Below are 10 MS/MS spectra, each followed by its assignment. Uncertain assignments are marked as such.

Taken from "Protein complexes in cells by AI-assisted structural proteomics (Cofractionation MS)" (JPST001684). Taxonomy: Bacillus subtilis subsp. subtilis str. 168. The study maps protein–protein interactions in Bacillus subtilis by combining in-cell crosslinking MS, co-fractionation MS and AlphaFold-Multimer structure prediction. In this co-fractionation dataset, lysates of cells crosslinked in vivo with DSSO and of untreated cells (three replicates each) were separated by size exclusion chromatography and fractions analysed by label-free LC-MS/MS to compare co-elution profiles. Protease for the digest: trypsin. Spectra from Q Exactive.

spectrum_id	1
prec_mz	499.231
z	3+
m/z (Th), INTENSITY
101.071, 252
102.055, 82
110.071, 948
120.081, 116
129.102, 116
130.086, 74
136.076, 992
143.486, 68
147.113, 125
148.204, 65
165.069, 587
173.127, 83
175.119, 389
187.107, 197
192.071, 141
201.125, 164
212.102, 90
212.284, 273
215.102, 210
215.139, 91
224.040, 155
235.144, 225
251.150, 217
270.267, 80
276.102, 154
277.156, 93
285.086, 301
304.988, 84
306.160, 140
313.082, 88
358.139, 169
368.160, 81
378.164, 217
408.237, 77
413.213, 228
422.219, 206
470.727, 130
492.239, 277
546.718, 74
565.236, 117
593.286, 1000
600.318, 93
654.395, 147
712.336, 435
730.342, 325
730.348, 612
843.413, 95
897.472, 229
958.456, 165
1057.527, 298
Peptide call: M[Oxidation]QYVDIHTWMR
Reliability: 0.99
Lower-ranked matches: nothing close
Monoisotopic mass: 1494.6748 Da
Protein's organism: Bacillus subtilis
Neutral mass: 1494.671 Da
Annotation: immonium Q (101.071), immonium H (110.071), immonium Y (136.076), y1 (175.119), int VD-CO (187.107), b2-CH4SO (212.102), int VD (215.102), int IH (251.150), b2 (276.102), y2 (306.160), int YVD (378.164), y6-H2O++ (413.213), y6++ (422.219), y7-H2O++ (470.727), y3 (492.239), y4 (593.286), y5-H2O (712.336), y5 (730.348), y7 (958.456), y8 (1057.527)

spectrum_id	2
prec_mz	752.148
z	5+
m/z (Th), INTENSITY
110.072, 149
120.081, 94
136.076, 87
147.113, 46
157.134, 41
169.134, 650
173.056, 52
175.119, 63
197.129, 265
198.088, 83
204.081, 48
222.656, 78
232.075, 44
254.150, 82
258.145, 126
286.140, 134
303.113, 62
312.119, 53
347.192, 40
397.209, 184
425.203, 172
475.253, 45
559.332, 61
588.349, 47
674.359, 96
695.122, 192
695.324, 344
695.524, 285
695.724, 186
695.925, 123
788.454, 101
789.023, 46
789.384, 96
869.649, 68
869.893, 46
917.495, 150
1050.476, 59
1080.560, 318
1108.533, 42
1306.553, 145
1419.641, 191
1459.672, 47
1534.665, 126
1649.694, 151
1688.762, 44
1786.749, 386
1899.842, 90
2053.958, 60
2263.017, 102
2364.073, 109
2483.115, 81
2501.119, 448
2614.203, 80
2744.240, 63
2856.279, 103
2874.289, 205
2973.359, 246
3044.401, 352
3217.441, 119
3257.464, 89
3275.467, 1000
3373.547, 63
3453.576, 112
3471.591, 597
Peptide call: DGIPVGC[+71.0371]AVEMIHTYSLIHDDLPC[+71.0371]MDDDDLRR
Reliability: 0.90
Lower-ranked matches: nothing close
Protein's organism: Bacillus subtilis
Neutral mass: 3755.704 Da
Annotation: immonium H (110.072), immonium Y (136.076), int PV-CO (169.134), b2 (173.056), y1 (175.119), int PV (197.129), int GC[+71.0371]-CO (204.081), y3++ (222.656), int GC[+71.0371] (232.075), int PVG (254.150), a3 (258.145), b3 (286.140), int GC[+71.0371]A (303.113), y4 (559.332), y5 (674.359), y29^5 (695.122), b7-H2O (695.324), y6 (789.384), y17++ (1050.476), y10 (1306.553), y11 (1419.641), y12 (1534.665), y13 (1649.694), y14 (1786.749), y15 (1899.842), y18 (2263.017), y19 (2364.073), y20-H2O (2483.115), y20 (2501.119), y21 (2614.203), y23-H2O (2856.279), y23 (2874.289), y24 (2973.359), y25 (3044.401), y27-H2O (3257.464), y27 (3275.467), y29-H2O (3453.576), y29 (3471.591)

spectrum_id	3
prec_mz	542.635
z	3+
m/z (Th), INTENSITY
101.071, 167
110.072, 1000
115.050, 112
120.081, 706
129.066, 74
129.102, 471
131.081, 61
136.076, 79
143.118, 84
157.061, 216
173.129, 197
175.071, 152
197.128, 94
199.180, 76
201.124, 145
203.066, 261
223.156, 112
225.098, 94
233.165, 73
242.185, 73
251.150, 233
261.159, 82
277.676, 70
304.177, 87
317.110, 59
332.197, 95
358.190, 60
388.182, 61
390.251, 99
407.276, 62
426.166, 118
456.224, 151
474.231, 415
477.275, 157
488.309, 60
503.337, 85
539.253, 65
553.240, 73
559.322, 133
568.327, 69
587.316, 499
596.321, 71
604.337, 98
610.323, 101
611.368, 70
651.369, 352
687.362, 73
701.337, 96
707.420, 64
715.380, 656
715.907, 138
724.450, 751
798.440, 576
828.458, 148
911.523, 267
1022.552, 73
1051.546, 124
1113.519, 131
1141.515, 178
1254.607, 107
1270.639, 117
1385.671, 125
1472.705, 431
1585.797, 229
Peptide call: RTESLQIFYDLLK
Reliability: 0.99
Lower-ranked matches: nothing close
Monoisotopic mass: 1624.8825 Da
Protein's organism: Bacillus subtilis
Neutral mass: 1624.883 Da
Annotation: immonium Q (101.071), immonium F (120.081), y1-H2O (129.102), immonium Y (136.076), y2-H2O (242.185), b6++ (358.190), int FYD (426.166), b4-H2O (456.224), b4 (474.231), y4 (488.309), int IFYD (539.253), a5 (559.322), y9-NH3++ (568.327), b5 (587.316), y5 (651.369), b6 (715.380), y6 (798.440), b7 (828.458), y7 (911.523), y8-NH3 (1022.552)

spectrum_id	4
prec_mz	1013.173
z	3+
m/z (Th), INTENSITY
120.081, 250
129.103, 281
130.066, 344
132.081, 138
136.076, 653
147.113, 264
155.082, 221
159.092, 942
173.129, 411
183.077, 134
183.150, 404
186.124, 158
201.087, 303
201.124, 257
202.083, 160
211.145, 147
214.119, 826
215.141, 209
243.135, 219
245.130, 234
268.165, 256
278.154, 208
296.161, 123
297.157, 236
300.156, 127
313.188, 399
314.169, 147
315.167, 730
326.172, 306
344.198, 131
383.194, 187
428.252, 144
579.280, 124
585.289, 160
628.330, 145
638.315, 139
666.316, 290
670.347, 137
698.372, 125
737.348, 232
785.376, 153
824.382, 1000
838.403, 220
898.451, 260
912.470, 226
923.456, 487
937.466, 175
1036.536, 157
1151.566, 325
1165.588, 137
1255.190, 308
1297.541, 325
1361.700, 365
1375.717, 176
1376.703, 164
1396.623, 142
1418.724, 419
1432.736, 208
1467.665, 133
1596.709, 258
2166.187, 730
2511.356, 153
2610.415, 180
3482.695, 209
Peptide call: EAIADGVELIGYTSWGPIDLISASTAEMK
Reliability: 0.99
Lower-ranked matches: nothing close
Monoisotopic mass: 3036.5002 Da
Protein's organism: Bacillus subtilis
Neutral mass: 3036.497 Da
Annotation: y1-H2O (129.103), immonium Y (136.076), y1 (147.113), immonium W (159.092), b2-H2O (183.077), b2 (201.087), int GPI (268.165), y2 (278.154), b3-H2O (296.161), int IAD (300.156), b3 (314.169), int PID (326.172), int GPID (383.194), y5 (579.280), b7-H2O (638.315), y6 (666.316), y7 (737.348), b8 (785.376), y8 (824.382), b9 (898.451), y9 (937.466), y11 (1165.588), y13 (1375.717), y14 (1432.736)

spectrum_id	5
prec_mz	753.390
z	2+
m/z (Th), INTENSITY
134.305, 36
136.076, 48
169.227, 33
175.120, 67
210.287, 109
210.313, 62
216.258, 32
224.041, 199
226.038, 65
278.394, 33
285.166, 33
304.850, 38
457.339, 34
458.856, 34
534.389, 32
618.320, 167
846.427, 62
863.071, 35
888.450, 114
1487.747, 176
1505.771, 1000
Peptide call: QRFEVIDSENLR
Reliability: 0.90
Lower-ranked matches: nothing close
Monoisotopic mass: 1504.7634 Da
Protein's organism: Bacillus subtilis
Neutral mass: 1504.765 Da
Annotation: y1 (175.120), b2 (285.166), y5 (618.320), y7 (846.427), b7 (888.450), p (1505.771)

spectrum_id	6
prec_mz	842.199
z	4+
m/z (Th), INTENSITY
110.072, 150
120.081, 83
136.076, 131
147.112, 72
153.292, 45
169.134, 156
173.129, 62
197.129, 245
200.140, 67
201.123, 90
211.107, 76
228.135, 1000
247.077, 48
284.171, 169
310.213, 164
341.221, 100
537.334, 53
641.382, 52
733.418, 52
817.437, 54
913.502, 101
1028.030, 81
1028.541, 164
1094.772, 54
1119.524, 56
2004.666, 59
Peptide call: LNIPVISAGMDTVTESAMAIAMARQGGLGIIHK
Reliability: 0.60
Lower-ranked matches: nothing close
Neutral mass: 3364.767 Da
Annotation: immonium H (110.072), y1 (147.112), int PV-CO (169.134), int IS-CO (173.129), int PV (197.129), a2 (200.140), int IS (201.123), b2-NH3 (211.107), b2 (228.135), y2 (284.171), int IPV (310.213), b3 (341.221), b5 (537.334), y20++ (1028.030), y20++ isotope (1028.541)

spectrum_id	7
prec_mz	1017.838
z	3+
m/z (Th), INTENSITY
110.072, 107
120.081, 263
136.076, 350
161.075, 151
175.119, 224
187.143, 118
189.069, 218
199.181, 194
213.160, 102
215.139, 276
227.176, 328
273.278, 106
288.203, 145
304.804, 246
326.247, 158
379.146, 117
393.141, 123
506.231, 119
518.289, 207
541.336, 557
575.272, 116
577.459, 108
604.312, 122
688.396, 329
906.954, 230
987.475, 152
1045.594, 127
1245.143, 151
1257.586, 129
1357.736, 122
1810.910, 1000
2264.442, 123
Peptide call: GMIGGYDLGLTYPELDC[+71.0371]HMLIAVTELR
Reliability: 0.90
Lower-ranked matches: nothing close
Protein's organism: Bacillus subtilis
Neutral mass: 3050.492 Da
Annotation: immonium H (110.072), immonium Y (136.076), a2 (161.075), y1 (175.119), int LT-CO (187.143), b2 (189.069), int LI-CO (199.181), int LT (215.139), int LI (227.176), y2 (288.203), int GGYD (393.141), y4 (518.289), y6 (688.396), y16++ (987.475), y9 (1045.594), y15 (1810.910)

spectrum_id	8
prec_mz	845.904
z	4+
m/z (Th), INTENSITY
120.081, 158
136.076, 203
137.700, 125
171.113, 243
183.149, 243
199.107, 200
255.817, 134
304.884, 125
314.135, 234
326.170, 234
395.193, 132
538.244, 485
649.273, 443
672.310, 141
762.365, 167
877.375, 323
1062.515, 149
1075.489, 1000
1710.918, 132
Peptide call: LDEKGEPTLELNDKGGYFDLAPTDLGENC[+71.0371]R
Reliability: 0.60
Lower-ranked matches: nothing close
Neutral mass: 3379.587 Da
Annotation: immonium F (120.081), immonium Y (136.076), int LG (171.113), int PT (199.107), int PTD (314.135), y9++ (538.244), y5 (649.273), b6 (672.310), y6 (762.365), y7 (877.375), y9 (1075.489)

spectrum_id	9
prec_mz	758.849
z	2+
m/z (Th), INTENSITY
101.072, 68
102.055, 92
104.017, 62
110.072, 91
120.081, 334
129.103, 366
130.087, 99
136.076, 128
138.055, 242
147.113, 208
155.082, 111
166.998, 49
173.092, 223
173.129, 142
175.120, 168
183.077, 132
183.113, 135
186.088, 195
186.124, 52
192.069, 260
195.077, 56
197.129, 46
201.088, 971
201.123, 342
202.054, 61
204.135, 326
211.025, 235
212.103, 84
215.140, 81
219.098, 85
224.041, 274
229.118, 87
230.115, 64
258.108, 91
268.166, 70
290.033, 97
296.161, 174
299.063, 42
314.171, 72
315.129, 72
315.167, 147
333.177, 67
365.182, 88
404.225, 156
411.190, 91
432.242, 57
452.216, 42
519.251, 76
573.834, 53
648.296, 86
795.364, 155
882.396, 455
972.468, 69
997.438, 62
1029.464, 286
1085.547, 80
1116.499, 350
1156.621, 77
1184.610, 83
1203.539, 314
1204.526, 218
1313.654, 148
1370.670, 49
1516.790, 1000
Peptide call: EALSSFSFEDQTR
Reliability: 0.99
Lower-ranked matches: nothing close
Monoisotopic mass: 1515.6842 Da
Protein's organism: Bacillus subtilis
Neutral mass: 1515.683 Da
Annotation: immonium Q (101.072), a1 (102.055), immonium F (120.081), a2 (173.092), y1 (175.120), b2-H2O (183.077), b2 (201.088), b3-H2O (296.161), b3 (314.171), y3 (404.225), y4 (519.251), y5 (648.296), y6 (795.364), y7 (882.396), y8 (1029.464), y9 (1116.499), y10 (1203.539)

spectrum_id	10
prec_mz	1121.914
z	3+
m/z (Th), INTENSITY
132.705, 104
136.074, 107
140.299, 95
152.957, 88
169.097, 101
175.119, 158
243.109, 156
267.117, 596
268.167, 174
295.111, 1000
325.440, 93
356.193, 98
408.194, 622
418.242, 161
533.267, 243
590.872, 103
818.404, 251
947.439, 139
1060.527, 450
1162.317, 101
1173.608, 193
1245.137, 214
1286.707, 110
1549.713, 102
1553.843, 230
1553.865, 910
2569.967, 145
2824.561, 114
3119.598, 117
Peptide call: MYILNQLGQANTSYNVPAVLLLEGEVDKDR
Reliability: 0.90
Lower-ranked matches: nothing close
Monoisotopic mass: 3362.7180 Da
Protein's organism: Bacillus subtilis
Neutral mass: 3362.720 Da
Annotation: immonium Y (136.074), int PA (169.097), y1 (175.119), int NQ (243.109), a2 (267.117), int VPA (268.167), b2 (295.111), int LNQ (356.193), b3 (408.194), y3 (418.242), y4 (533.267), y7 (818.404), y8 (947.439), y9 (1060.527), y10 (1173.608), y11 (1286.707), y14 (1553.843)